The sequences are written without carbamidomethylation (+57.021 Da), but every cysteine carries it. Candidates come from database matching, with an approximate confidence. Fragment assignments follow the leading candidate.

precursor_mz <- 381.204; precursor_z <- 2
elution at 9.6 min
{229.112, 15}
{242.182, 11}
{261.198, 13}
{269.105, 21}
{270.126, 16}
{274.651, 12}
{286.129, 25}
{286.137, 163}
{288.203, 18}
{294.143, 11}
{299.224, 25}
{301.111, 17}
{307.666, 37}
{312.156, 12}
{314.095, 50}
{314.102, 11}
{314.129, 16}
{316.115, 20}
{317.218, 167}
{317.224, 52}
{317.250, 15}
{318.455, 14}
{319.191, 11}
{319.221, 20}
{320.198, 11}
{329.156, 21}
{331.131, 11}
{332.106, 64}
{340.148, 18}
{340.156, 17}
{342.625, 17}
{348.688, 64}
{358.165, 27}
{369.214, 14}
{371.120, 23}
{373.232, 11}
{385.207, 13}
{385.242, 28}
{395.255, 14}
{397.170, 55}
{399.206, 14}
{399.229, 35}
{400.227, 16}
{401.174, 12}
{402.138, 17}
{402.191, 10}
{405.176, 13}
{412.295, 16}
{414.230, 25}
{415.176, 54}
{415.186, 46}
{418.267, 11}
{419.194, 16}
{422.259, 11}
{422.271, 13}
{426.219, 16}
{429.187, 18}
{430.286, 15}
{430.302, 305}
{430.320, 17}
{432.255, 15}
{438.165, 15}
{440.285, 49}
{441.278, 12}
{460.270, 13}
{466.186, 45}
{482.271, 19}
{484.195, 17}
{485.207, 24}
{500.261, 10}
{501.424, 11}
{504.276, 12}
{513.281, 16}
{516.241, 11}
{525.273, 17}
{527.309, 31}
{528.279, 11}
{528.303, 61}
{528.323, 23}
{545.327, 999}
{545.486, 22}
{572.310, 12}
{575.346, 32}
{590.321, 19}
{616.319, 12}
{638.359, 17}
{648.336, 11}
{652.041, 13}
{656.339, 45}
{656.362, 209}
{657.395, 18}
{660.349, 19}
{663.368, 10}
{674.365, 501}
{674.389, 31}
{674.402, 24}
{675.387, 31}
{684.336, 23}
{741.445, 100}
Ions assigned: y3 +GIK 317.218 | y4 +I 430.302 | y5 +D 545.327 | y6 +E 674.365 | b3 +SED 332.106 | y5-H2O 527.309 | y5-NH3 528.303 | y6-H2O 656.362 | b3-H2O 314.095 | b5-H2O 484.195 | int DIG 286.137
Top hit: SEDIGIK
Estimated probability: 0.45
Next best: SEDLGIK 0.45
Observed mass: 760.393 Da

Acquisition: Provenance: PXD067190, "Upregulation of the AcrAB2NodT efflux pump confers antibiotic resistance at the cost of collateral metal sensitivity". Species sampled: Caulobacter vibrioides. Conditions of this sample: material: whole cells (total protein fraction). The proteins underwent trypsin digestion. Tandem mass spectra were obtained on timsTOF Pro.